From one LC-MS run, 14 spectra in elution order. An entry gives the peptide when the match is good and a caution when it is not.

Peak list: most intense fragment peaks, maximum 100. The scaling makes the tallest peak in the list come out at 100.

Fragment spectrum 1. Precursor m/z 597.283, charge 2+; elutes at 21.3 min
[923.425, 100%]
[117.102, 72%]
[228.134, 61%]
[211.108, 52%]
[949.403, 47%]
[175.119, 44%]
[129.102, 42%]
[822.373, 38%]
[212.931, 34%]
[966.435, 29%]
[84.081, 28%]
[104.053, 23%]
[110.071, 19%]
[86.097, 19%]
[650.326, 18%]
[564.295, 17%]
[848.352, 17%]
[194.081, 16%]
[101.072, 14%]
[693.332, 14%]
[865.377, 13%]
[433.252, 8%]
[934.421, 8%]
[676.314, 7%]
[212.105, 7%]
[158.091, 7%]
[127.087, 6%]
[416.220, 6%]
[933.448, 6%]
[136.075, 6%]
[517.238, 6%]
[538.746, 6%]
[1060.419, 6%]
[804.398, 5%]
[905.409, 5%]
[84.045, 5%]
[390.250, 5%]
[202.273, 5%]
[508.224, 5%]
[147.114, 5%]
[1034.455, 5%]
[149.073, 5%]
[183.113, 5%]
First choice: VQTGDEMSK[+43.0058]R
Certainty: 0.85
Not ruled out: none
Ions assigned:
mz,ion
84.045,imm E-H2O
101.072,imm Q
104.053,imm M
158.091,y1-NH3
175.119,y1
211.108,b2-NH3
228.134,b2
416.220,y3-NH3
433.252,y3
538.746,y9-H2O++
564.295,y4
676.314,y5-NH3
693.332,y5
848.352,b8
865.377,y7
949.403,y8-NH3
966.435,y8

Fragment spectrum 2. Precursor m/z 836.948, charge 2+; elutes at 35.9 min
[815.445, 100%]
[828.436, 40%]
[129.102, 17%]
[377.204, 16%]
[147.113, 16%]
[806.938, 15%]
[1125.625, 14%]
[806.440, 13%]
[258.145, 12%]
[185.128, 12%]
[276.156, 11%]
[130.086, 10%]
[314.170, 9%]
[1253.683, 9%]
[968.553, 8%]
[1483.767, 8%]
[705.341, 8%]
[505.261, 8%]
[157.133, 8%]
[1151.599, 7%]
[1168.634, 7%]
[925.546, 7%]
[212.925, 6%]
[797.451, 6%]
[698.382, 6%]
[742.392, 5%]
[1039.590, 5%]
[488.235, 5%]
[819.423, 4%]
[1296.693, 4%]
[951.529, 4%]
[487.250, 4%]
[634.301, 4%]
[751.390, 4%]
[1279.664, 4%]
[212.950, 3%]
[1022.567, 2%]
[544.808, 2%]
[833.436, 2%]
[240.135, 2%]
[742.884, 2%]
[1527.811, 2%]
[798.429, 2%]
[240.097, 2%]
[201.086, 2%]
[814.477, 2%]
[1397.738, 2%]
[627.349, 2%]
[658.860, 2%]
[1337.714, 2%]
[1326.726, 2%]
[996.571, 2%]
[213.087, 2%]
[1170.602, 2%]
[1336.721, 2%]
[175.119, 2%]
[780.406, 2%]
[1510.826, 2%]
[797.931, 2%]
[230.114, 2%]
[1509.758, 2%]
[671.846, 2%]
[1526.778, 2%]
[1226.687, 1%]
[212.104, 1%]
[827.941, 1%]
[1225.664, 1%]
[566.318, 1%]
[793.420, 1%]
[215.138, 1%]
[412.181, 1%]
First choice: LAEIDRVK[+43.0058]AEQTEK
Certainty: 0.90
Not ruled out: none
Ions assigned:
mz,ion
129.102,y1-H2O
130.086,y1-NH3
147.113,y1
157.133,a2
185.128,b2
201.086,AE internal
212.104,QT-H2O internal
230.114,QT internal
258.145,y2-H2O
276.156,y2
314.170,b3
377.204,y3
487.250,y4-H2O
488.235,y4-NH3
505.261,y4
634.301,y5
671.846,y11-NH3++
698.382,b6
705.341,y6
780.406,y13++
797.451,b7
827.941,precursor-H2O++
828.436,precursor-NH3++
951.529,b8-NH3
968.553,b8
1022.567,b9-NH3
1039.590,b9
1151.599,b10-NH3
1168.634,b10
1279.664,b11-NH3
1296.693,b11
1397.738,b12
1509.758,b13-NH3
1526.778,b13

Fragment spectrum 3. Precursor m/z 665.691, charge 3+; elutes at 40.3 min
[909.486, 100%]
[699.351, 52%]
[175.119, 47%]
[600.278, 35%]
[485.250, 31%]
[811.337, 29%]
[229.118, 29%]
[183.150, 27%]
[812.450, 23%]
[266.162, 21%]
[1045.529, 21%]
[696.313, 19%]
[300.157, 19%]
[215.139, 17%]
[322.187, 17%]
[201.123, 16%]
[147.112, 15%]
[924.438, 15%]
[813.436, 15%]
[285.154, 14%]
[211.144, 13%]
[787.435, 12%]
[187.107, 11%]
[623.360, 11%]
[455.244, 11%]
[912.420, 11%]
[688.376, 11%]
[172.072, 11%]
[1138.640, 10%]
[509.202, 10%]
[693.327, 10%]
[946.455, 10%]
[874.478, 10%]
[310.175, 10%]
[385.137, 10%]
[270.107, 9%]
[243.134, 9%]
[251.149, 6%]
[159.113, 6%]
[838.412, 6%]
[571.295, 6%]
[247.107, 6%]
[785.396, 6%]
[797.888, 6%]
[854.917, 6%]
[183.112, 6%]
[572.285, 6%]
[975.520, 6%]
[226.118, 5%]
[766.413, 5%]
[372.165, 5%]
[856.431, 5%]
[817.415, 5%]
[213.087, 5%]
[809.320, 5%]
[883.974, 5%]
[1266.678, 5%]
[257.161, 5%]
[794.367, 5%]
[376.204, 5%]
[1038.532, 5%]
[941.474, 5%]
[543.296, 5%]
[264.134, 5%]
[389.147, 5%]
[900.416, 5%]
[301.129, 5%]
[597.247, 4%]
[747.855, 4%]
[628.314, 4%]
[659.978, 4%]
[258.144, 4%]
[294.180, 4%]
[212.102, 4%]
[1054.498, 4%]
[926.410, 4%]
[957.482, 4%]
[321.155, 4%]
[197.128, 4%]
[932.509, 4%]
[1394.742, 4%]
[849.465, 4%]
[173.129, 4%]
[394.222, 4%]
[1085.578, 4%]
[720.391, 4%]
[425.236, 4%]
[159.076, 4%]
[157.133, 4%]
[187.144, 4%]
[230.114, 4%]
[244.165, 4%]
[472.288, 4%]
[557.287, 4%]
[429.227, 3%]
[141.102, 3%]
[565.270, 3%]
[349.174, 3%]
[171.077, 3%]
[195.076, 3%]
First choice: LDAYHKQTKPLVDFYR at M+1
Certainty: 0.99
Not ruled out: none
Ions assigned:
mz,ion
175.119,y1
201.123,a2
229.118,b2
300.157,b3
321.155,y2-NH3
372.165,AYH internal
394.222,HKQ internal
429.227,YHK internal
455.244,y7++
485.250,y3
543.296,b9++
557.287,YHKQ internal
572.285,a5
600.278,b5
699.351,y5
766.413,y12++
838.412,b7-H2O
856.431,b7
874.478,y14-H2O++
909.486,y7
957.482,b8
1085.578,b9
1138.640,y9
1266.678,y10

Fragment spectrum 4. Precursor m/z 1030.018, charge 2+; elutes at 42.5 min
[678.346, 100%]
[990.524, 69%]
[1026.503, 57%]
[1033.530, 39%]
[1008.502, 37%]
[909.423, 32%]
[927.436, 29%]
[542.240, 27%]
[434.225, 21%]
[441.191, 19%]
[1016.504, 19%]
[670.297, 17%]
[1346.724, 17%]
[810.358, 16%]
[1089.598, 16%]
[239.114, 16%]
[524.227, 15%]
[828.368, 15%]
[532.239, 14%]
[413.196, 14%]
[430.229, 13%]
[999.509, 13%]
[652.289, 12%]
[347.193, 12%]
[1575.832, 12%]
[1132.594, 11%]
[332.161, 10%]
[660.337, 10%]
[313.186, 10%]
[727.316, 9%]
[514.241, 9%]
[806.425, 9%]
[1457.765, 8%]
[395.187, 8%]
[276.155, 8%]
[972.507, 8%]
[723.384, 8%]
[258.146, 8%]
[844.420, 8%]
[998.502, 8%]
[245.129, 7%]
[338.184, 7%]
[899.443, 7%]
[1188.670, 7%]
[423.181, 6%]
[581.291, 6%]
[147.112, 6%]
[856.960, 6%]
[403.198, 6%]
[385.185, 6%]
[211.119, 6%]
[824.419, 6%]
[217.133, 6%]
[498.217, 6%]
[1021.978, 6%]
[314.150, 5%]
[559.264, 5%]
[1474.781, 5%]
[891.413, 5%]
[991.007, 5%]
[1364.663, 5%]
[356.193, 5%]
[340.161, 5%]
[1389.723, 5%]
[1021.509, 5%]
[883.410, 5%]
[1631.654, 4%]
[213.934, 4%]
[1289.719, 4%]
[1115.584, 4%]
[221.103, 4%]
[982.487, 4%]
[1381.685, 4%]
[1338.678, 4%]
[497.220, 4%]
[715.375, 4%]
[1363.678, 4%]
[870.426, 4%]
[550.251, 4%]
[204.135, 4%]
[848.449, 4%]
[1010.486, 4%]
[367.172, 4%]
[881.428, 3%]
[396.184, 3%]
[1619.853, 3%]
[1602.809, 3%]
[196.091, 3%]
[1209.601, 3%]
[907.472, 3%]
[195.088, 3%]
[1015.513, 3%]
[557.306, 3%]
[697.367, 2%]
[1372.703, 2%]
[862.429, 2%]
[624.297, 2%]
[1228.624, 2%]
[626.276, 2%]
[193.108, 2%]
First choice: MATHTQGTVVPSK[+43.0058]PFSAEK
Certainty: 0.90
Not ruled out: none
Ions assigned:
mz,ion
147.112,y1
211.119,TH-CO internal
217.133,PF-CO internal
221.103,TH-H2O internal
239.114,TH internal
245.129,PF internal
258.146,y2-H2O
276.155,y2
314.150,PFS-H2O internal
332.161,PFS internal
338.184,PSK[+43.0058]-H2O internal
340.161,THT internal
347.193,y3
356.193,PSK[+43.0058] internal
367.172,HTQ internal
403.198,PFSA internal
413.196,a4
423.181,b4-H2O
434.225,y4
441.191,b4
514.241,a5
524.227,b5-H2O
532.239,PFSAE internal
542.240,b5
581.291,y5
652.289,b6-H2O
660.337,y6-H2O
670.297,b6
678.346,y6
727.316,b7
810.358,b8-H2O
828.368,b8
899.443,a9
909.423,b9-H2O
927.436,b9
998.502,a10
1008.502,b10-H2O
1015.513,y9-H2O
1016.504,y9-NH3
1021.509,precursor-NH3++
1026.503,b10
1033.530,y9
1132.594,y10
1363.678,b13-H2O
1364.663,b13-NH3
1372.703,y13-NH3
1381.685,b13

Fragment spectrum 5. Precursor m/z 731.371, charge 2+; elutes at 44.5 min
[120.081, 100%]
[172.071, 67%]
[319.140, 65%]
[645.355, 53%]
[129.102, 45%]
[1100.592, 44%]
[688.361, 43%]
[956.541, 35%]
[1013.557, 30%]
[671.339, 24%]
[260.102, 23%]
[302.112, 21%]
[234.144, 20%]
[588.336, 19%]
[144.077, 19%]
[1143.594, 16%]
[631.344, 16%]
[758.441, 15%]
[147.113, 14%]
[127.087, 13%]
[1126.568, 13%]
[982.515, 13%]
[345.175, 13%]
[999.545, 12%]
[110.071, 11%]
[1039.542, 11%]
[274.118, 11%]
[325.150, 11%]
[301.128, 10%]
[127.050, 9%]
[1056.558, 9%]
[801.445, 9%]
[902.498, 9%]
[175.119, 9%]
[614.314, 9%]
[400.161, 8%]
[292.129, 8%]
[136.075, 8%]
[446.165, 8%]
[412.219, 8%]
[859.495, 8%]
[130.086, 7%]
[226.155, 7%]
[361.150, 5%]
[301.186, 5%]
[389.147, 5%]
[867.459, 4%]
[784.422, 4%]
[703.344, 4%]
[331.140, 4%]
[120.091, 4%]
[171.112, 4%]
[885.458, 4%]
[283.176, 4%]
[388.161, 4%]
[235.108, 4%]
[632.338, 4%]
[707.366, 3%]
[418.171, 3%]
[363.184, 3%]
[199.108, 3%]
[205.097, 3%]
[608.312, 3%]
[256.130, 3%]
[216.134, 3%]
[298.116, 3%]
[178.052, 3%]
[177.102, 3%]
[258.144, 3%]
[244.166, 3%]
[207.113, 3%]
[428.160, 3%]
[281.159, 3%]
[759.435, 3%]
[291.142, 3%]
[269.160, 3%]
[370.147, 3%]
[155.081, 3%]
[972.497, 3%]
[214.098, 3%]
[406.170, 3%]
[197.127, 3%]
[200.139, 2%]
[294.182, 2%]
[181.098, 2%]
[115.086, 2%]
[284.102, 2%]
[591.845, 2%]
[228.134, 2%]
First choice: NGFSGPTLGPK[+43.0058]ESK
Certainty: 0.85
Not ruled out: none
Ions assigned:
mz,ion
120.081,imm F
127.087,GP-CO internal
129.102,y1-H2O
130.086,y1-NH3
144.077,a2
147.113,y1
155.081,GP internal
171.112,LG internal
172.071,b2
177.102,GF-CO internal
181.098,PT-H2O internal
199.108,PT internal
205.097,GF internal
207.113,FS-CO internal
216.134,y2-H2O
234.144,y2
235.108,FS internal
256.130,GPT internal
269.160,PK[+43.0058] internal
274.118,GFS-H2O internal
291.142,a3
292.129,GFS internal
301.128,b3-H2O
302.112,b3-NH3
319.140,b3
345.175,y3-H2O
363.184,y3
388.161,b4-H2O
389.147,b4-NH3
406.170,b4
446.165,b5-NH3
614.314,y5-NH3
631.344,y5
671.339,y6-NH3
688.361,y6
784.422,y7-NH3
801.445,y7
885.458,y8-NH3
902.498,y8
982.515,y9-NH3
999.545,y9
1039.542,y10-NH3
1056.558,y10
1126.568,y11-NH3
1143.594,y11

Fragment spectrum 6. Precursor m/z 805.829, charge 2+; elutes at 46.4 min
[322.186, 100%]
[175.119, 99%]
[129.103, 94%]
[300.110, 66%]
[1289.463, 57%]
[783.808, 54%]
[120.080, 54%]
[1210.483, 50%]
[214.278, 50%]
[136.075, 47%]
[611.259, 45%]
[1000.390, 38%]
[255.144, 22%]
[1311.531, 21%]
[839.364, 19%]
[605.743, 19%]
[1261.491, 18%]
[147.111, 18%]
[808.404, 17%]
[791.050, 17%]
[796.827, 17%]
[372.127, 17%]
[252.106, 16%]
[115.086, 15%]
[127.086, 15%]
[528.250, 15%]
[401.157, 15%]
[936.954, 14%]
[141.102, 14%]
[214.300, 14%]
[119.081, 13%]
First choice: C[+39.9949]RTPC[+57.0215]NVEC[+57.0215]EFR
Certainty: 0.75
Not ruled out: none
Ions assigned:
mz,ion
120.080,imm F
175.119,y1
300.110,b2
322.186,y2
401.157,b3
605.743,y9++
611.259,y4
796.827,precursor-H2O++
839.364,y6
1000.390,b8
1210.483,y9
1289.463,b10
1311.531,y10

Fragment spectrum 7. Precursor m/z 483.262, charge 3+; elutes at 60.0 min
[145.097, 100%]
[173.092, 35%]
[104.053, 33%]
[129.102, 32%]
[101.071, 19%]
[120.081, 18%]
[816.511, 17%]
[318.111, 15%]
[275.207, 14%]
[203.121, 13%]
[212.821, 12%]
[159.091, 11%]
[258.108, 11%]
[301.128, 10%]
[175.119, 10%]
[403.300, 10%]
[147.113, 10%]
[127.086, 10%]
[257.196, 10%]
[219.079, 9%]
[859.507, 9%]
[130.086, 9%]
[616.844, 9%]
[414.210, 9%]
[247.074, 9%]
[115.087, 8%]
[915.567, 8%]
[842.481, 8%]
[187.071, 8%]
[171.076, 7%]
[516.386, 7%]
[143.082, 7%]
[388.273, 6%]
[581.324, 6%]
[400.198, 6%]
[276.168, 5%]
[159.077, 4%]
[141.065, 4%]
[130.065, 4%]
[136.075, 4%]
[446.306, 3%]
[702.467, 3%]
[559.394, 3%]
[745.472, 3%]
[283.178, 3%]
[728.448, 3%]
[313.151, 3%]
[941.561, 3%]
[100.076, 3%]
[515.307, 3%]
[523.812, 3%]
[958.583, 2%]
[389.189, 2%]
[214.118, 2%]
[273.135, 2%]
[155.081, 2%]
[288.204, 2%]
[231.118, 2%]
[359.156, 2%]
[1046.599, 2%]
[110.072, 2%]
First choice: no peptide assigned

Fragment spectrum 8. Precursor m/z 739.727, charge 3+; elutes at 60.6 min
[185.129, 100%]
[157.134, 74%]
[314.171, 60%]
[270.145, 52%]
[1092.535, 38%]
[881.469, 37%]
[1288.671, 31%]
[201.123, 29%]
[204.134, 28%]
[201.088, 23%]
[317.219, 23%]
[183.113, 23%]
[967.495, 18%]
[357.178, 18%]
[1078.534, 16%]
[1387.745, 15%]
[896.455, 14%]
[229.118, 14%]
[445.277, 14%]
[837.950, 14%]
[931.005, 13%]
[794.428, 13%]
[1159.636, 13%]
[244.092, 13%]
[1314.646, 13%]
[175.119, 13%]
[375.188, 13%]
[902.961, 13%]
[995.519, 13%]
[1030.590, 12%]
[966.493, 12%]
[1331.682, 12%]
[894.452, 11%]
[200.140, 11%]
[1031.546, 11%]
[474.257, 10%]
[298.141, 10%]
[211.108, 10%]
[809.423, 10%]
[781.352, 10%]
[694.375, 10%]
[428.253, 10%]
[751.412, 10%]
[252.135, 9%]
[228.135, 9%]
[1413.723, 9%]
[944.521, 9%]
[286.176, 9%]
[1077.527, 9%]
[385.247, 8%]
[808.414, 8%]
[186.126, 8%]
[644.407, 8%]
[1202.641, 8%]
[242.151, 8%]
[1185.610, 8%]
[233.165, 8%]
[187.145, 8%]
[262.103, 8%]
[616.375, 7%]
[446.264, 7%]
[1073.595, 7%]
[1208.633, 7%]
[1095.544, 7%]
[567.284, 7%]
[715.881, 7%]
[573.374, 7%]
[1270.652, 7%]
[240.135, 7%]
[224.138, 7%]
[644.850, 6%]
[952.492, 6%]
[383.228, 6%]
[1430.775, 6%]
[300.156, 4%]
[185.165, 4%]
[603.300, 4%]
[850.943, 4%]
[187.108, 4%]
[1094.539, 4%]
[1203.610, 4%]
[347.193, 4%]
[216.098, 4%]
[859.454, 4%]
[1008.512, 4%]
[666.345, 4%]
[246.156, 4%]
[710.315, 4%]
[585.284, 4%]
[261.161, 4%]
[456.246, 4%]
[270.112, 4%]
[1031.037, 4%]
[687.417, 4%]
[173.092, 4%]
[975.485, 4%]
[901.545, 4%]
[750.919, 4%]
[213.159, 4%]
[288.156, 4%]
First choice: unknown

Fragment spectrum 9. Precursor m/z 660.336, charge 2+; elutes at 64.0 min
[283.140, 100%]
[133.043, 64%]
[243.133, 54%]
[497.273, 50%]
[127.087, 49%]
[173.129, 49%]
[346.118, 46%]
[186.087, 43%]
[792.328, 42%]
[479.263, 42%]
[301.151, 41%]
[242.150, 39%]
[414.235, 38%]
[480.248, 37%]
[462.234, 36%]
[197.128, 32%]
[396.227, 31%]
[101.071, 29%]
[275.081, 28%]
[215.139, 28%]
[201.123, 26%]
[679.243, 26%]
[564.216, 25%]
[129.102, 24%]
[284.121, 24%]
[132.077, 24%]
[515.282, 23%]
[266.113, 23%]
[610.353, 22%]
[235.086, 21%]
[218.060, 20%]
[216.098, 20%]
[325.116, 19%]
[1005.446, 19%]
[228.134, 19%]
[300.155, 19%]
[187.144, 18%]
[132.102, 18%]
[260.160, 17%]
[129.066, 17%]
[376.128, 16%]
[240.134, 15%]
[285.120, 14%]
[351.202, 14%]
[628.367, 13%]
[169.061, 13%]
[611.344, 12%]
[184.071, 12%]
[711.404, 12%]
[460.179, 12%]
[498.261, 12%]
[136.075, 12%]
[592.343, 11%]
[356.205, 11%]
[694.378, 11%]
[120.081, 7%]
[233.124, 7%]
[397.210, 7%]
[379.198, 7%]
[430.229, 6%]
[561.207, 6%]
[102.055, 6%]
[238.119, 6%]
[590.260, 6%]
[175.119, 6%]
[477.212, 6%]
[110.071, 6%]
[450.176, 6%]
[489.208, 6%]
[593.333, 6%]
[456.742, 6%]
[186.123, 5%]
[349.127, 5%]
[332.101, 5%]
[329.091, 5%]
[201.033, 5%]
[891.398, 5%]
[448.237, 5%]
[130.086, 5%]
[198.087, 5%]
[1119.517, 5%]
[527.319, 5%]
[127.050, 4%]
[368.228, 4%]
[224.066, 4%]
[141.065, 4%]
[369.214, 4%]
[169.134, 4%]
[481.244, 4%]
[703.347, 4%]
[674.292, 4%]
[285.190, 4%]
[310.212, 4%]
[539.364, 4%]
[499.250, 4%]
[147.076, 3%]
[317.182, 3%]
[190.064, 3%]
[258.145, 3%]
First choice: [+43.0058]-EKITITNC[+57.0215]GQL
Certainty: 0.50
Not ruled out: EK[+43.0058]ITITNC[+57.0215]GQL, probability 0.40
Same sequence; the site is what is uncertain.
Ions assigned, taking the likeliest candidate:
mz,ion
101.071,imm Q
102.055,imm E
132.102,y1
133.043,imm C(cam)
242.150,y2-H2O
243.133,y2-NH3
260.160,y2
283.140,b2-H2O
284.121,b2-NH3
300.155,y3-NH3
301.151,b2
317.182,y3
332.101,NC[+57.0215]G internal
346.118,C[+57.0215]GQ internal
356.205,b6-H2O++
376.128,TNC[+57.0215] internal
396.227,b3-H2O
397.210,b3-NH3
414.235,b3
430.229,TITN internal
477.212,y4
497.273,b4-H2O
498.261,b4-NH3
515.282,b4
610.353,b5-H2O
611.344,b5-NH3
628.367,b5
674.292,y6-H2O
711.404,b6-H2O

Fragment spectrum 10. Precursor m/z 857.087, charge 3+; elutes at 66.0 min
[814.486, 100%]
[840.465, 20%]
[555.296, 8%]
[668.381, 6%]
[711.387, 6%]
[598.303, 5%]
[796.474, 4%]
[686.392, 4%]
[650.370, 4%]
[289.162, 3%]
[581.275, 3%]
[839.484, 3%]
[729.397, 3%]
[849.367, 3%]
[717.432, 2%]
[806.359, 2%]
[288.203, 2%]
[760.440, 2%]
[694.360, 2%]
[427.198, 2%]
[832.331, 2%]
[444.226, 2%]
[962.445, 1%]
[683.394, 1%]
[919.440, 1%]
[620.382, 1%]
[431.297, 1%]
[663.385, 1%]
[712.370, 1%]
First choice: GAGQGGLALAIDGPAETQINC[+57.0215]K[+43.0058]DNR
Certainty: 0.20
Not ruled out: [+43.0058]-GAGQGGLALAIDGPAETQINC[+57.0215]KDNR, probability 0.05
Same sequence; the site is what is uncertain.
Ions assigned, taking the likeliest candidate:
mz,ion
289.162,y2
832.331,y6-NH3
849.367,y6
962.445,y7

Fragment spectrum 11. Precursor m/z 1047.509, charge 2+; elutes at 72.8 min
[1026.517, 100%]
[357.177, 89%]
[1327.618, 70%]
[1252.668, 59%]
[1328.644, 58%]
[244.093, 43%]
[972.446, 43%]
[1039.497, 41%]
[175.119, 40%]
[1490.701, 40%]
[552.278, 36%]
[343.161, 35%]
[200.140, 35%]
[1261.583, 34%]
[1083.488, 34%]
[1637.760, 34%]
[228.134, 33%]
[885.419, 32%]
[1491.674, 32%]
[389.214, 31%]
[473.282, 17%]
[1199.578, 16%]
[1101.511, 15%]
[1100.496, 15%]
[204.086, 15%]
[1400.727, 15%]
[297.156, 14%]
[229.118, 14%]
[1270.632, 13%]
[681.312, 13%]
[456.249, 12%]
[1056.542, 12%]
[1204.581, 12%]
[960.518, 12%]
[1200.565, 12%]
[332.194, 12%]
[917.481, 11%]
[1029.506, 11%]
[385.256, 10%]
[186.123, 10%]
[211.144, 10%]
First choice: IDQVFYGAVQSGFEYGGQK at M+1
Certainty: 0.99
Not ruled out: none
Ions assigned:
mz,ion
200.140,QV-CO internal
228.134,QV internal
229.118,b2
244.093,DQ internal
332.194,y3
343.161,DQV internal
357.177,b3
389.214,y4
456.249,b4
552.278,y5
681.312,y6
885.419,y8
972.446,y9
1083.488,y10-NH3
1100.496,y10
1199.578,y11
1327.618,y13
1490.701,y14
1637.760,y15

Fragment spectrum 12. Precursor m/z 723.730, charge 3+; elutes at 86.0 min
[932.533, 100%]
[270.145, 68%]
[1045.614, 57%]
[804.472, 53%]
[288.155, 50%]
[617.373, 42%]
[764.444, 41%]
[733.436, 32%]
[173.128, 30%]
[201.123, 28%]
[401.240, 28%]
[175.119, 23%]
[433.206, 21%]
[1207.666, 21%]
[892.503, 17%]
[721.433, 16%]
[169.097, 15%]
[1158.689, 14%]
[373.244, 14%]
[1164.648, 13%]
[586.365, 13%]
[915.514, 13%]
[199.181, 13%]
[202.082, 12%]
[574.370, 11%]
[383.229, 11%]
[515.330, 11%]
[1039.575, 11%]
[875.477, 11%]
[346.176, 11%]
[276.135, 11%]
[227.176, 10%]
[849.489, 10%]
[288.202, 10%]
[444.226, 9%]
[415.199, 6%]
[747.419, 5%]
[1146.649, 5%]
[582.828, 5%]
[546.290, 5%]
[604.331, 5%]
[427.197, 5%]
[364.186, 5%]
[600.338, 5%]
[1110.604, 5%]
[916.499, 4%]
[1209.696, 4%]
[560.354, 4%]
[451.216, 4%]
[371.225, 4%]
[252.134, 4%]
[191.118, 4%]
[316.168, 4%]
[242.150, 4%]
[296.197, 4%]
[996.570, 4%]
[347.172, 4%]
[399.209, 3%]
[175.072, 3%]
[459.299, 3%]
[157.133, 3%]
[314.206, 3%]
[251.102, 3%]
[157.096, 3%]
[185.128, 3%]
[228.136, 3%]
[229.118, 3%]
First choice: SLYSILGVEPAFQFGTK[+43.0058]LR
Certainty: 0.90
Not ruled out: none
Ions assigned:
mz,ion
173.128,a2
175.119,y1
201.123,b2
288.202,y2
296.197,SIL-H2O internal
314.206,SIL internal
316.168,PAF internal
346.176,b3-H2O
347.172,AFQ internal
364.186,b3
433.206,b4-H2O
444.226,PAFQ internal
451.216,b4
459.299,y3
546.290,b5-H2O
560.354,y4
600.338,y5-NH3
604.331,y10++
617.373,y5
747.419,y6-NH3
764.444,y6
875.477,y7-NH3
892.503,y7
1039.575,y8
1110.604,y9
1207.666,y10

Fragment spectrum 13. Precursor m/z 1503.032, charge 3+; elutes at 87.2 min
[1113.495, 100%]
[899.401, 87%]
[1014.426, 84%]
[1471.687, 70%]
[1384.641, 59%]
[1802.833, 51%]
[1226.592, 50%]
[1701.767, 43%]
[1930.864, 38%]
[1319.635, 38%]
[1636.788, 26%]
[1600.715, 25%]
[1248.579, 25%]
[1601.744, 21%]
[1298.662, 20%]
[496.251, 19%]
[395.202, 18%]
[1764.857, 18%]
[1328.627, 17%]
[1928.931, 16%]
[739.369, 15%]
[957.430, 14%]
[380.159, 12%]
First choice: ASTYTPYVDHIAGFLQYYENELQTTESGTIVDC[+57.0215]GSVTGYR at M+1
Certainty: 0.85
Not ruled out: none
Ions assigned:
mz,ion
395.202,y3
496.251,y4
739.369,y7
899.401,y8
957.430,y18-NH3++
1014.426,y9
1113.495,y10
1226.592,y11
1248.579,b11
1319.635,b12
1384.641,y13
1471.687,y14
1600.715,y15
1636.788,b15
1701.767,y16
1764.857,b16
1802.833,y17
1930.864,y18

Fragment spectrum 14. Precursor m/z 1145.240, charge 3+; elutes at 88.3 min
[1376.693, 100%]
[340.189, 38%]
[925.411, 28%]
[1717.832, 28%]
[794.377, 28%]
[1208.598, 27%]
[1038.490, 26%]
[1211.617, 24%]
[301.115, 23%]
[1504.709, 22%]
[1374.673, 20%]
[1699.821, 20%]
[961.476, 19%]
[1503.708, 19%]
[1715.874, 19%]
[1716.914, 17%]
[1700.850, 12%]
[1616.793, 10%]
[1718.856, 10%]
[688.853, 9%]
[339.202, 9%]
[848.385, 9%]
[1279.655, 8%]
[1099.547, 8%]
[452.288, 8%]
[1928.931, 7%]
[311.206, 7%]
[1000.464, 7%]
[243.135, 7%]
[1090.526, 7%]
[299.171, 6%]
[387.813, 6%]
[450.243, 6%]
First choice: NGELELGFTHLYELTPLEPAGLLMSSGADMVK at M+1
Certainty: 0.90
Not ruled out: none
Ions assigned:
mz,ion
243.135,EL internal
301.115,b3
339.202,PAGL internal
340.189,PLE internal
452.288,PAGLL internal
688.853,y14++
794.377,y8
925.411,y9
961.476,b9
1038.490,y10
1208.598,y12
1211.617,b11
1279.655,y13
1374.673,b12
1376.693,y14
1503.708,b13
1504.709,b13 isotope
1616.793,b14
1699.821,b15-H2O
1700.850,b15-NH3
1715.874,y17
1717.832,b15

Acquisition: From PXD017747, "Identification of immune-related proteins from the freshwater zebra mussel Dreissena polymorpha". organism=Dreissena polymorpha. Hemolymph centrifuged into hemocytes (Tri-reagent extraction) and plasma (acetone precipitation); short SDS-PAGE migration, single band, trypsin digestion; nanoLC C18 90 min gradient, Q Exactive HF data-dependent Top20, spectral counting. Protease for the digest: trypsin. Instrument for these spectra: Q Exactive HF.